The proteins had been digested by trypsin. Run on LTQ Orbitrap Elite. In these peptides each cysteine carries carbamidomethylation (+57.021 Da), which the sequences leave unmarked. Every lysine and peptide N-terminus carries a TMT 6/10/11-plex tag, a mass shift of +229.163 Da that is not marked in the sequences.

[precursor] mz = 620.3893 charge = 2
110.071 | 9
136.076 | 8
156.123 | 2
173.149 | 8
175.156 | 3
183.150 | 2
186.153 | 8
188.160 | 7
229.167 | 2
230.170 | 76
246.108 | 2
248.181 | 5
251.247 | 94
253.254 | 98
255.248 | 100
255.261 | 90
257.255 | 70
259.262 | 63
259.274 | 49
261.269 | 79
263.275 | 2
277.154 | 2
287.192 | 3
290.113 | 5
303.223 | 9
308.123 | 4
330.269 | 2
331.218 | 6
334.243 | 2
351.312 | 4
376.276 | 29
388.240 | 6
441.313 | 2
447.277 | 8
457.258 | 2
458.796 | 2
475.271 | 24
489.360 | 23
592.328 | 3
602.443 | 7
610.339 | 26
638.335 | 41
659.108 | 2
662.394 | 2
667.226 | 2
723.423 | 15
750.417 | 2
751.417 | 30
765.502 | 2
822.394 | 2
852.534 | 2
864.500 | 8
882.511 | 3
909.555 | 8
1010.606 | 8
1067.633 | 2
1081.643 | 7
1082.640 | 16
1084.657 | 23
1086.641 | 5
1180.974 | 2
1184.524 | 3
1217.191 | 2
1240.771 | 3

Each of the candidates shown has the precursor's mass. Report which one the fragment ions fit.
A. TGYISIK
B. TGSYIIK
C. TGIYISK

B, peptide TGSYIIK.

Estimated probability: 0.99
Annotated peaks: y1 +K 376.276, y2 +I 489.360, y3 +I 602.443, y4 +Y 765.502, y5 +S 852.534, y6 +G 909.555, b1 +T 331.218, b2 +G 388.240, b3 +S 475.271, b4 +Y 638.335, b5 +I 751.417, b6 +I 864.500, b3-H2O 457.258, a1 303.223, a3 447.277, a4 610.339, a5 723.423, imm. Y 136.076, whole tag 230.170